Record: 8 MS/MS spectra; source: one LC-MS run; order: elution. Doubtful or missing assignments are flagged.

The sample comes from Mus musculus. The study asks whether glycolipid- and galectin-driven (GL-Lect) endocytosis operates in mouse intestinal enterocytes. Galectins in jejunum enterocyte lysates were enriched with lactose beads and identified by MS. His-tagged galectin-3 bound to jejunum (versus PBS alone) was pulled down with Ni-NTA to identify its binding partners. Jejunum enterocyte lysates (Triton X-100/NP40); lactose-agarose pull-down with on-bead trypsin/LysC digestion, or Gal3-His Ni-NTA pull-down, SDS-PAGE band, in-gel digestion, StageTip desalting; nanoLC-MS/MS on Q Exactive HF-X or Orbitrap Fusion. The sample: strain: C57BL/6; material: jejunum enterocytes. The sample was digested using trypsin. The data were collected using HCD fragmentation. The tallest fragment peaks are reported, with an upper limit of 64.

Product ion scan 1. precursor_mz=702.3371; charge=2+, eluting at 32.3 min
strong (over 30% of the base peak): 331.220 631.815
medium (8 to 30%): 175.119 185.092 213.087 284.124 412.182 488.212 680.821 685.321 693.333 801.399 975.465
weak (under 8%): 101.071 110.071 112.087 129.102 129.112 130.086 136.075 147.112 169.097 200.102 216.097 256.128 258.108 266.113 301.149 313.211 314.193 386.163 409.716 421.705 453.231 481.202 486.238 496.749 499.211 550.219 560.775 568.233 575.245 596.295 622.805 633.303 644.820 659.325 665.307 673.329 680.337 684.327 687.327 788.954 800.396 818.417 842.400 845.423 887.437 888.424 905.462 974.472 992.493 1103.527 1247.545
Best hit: (+26)-DAAQSSPAFGDRR
Chance of being right: 85%
Other possibilities: none close
Mods: an acetaldehyde adduct on the N-terminus; Calculated mass: 1402.6589 Da; Precursor error: +0.5 ppm; Matched intensity: 80%
Matched peaks:
ion	m/z
imm(Q)	101.071
imm(R-17)	112.087
imm(R)	129.112
internal PA	169.097
y1	175.119
a2	185.092
internal AQ	200.102
b2	213.087
internal QS	216.097
a3	256.128
b3-18	266.113
b3	284.124
y2-18	313.211
y2-17	314.193
y2	331.220
y7^2	409.716
b4	412.182
y8^2	453.231
b5-18	481.202
y4-17	486.238
internal PAFGD	488.212
y9^2	496.749
b5	499.211
y10^2	560.775
b6-18	568.233
y11^2	596.295
y12-18^2	622.805
y12^2	631.815
y5-17	633.303
prec-18^2	693.333
y7-17	801.399
y7	818.417
y8-18	887.437
y8-17	888.424
y8	905.462
y9-18	974.472
y9-17	975.465
y9	992.493
y10-17	1103.527

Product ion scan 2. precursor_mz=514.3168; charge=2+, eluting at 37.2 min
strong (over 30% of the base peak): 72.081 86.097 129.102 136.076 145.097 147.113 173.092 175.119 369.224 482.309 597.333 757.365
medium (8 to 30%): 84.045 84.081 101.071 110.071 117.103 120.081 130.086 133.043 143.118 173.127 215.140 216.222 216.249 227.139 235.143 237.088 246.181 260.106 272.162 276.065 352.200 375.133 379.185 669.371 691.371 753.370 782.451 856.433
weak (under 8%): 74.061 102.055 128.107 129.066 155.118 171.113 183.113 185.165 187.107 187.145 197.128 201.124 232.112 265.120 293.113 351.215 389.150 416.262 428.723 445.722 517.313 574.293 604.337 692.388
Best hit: none found

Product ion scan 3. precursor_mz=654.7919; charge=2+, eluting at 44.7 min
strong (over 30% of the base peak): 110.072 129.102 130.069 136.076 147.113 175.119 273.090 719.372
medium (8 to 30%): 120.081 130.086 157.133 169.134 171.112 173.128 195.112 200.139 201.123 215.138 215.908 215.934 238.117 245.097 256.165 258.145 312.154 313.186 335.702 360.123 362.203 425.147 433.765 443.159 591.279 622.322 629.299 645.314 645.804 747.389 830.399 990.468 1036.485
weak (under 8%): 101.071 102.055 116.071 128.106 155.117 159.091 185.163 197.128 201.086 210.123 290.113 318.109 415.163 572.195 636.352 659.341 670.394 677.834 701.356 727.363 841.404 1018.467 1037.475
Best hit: (+26)-MDSTEPPYSQK
Chance of being right: 85%
Other possibilities: none close
Mods: an acetaldehyde adduct on the N-terminus; Calculated mass: 1307.5704 Da; Precursor error: -0.9 ppm; Matched intensity: 48%
Matched peaks:
ion	m/z
imm(Q)	101.071
imm(E)	102.055
y1-18	129.102
a1	130.069
y1-17	130.086
imm(Y)	136.076
y1	147.113
internal PP	195.112
a2	245.097
y2-17	258.145
b2	273.090
b3	360.123
y3	362.203
b4-18	443.159
y5	622.322
y6-18	701.356
y6	719.372
y7-18	830.399
y9	1036.485

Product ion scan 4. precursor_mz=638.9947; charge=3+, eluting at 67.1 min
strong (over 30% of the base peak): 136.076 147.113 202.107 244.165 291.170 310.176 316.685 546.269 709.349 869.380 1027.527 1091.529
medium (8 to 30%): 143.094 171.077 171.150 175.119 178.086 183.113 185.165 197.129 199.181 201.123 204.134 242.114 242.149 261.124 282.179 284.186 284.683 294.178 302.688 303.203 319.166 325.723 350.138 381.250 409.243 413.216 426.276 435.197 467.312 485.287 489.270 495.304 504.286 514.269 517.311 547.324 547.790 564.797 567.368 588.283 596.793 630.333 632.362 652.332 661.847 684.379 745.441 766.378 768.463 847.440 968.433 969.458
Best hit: unassigned

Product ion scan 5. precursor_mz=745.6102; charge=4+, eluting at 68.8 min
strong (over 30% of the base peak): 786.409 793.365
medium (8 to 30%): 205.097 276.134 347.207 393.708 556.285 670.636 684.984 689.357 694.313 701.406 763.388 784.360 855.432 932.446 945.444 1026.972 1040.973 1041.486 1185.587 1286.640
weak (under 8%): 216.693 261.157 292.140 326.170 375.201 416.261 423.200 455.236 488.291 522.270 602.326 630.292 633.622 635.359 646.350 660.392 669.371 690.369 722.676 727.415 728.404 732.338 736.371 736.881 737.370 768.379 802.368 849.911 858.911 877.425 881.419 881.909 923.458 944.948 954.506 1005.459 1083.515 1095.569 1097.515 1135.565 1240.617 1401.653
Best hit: no reliable match

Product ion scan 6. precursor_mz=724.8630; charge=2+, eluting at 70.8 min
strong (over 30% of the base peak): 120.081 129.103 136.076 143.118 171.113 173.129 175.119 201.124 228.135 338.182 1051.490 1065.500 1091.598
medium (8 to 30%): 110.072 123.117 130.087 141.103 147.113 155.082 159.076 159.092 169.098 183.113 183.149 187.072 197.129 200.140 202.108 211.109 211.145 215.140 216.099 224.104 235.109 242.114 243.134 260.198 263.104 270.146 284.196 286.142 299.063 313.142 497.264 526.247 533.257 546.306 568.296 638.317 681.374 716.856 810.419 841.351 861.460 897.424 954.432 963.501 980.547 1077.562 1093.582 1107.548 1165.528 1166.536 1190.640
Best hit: AVLNPLC(cam)Q(deam)VDYR
Chance of being right: 95%
Other possibilities: none close
Mods: carbamidomethylation on C7 and deamidation on Q8; Calculated mass: 1447.7130 Da; Precursor error: -1.0 ppm; Matched intensity: 32%
Matched peaks:
ion	m/z
imm(Y)	136.076
a2	143.118
b2	171.113
y1	175.119
b3	284.196
y2	338.182
y8^2	526.247
y6	841.351
y7	954.432
y8	1051.490
y9	1165.528
y9+i	1166.536

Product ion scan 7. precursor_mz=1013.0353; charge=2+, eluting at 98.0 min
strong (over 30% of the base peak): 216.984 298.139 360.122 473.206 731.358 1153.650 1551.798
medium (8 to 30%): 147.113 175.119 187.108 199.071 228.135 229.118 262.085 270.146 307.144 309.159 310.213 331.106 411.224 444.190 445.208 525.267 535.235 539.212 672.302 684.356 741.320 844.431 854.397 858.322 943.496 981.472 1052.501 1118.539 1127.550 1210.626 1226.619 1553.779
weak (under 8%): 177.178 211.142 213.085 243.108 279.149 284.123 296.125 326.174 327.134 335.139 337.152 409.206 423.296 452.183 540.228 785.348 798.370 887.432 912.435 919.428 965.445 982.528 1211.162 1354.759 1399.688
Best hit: (+26)-DGVINM(ox)SIPIVLPVSADDK
Chance of being right: 85%
Other possibilities: none close
Mods: an acetaldehyde adduct on the N-terminus and oxidation on M6; Calculated mass: 2024.0500 Da; Precursor error: +3.0 ppm; Matched intensity: 40%
Matched peaks:
ion	m/z
y1	147.113
b2	199.071
a3	270.146
b3	298.139
internal PIV	310.213
b4	411.224
internal IPIV	423.296
internal M(ox)SIP	445.208
b5	525.267
y5	535.235
b6	672.302
y7	731.358
b7-18	741.320
y8	844.431
b8-18	854.397
y9	943.496
y11	1153.650

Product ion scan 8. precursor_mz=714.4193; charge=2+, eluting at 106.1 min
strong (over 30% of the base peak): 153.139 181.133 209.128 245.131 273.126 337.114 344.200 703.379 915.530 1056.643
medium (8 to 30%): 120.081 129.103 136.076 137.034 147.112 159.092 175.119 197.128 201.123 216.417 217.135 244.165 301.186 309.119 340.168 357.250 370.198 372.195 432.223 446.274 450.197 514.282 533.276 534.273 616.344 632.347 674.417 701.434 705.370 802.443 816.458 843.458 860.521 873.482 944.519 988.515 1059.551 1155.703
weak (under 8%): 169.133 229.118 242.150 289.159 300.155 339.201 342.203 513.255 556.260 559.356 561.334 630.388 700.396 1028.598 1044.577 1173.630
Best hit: (ac)-MVVPVAALFTPLK
Chance of being right: 35%
Other possibilities: none close
Matched peaks:
ion	m/z
imm(F)	120.081
y1-18	129.103
y1	147.112
internal VAA	242.150
a2	245.131
b2	273.126
internal PVAA	339.201
a3	344.200
y3	357.250
b3	372.195
y8	860.521
y10	1056.643
y11	1155.703